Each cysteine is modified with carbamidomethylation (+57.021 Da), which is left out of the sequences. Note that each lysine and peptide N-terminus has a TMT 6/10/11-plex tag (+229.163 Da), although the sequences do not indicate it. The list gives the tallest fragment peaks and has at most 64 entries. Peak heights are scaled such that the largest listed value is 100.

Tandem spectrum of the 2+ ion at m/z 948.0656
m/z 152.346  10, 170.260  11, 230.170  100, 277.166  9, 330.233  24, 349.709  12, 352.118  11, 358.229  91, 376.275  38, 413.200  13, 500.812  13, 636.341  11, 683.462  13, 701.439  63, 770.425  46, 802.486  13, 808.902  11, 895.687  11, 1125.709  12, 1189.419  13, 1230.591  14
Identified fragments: {"y1": 376.275, "y4": 701.439, "y5": 802.486, "y8": 1125.709, "b1": 358.229, "b5": 770.425, "a1": 330.233, "int. PVTD": 413.200, "cleaved tag": 230.170}
Leading candidate: QPVTDPLLTPVEK (90%)
Elemental formula: C81[13C]8H149N17[15N]2O25; Monoisotopic mass: 1894.1181 Da; Precursor error: -0.8 ppm; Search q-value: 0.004; Measured neutral mass: 1894.117 Da; Order taken from the database: P2-D5, P6-L8, P10-E12

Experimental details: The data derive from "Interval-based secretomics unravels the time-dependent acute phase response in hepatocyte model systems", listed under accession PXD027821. The sample was obtained from Homo sapiens. Protease for the digest: trypsin. Acquisition was done on Q Exactive.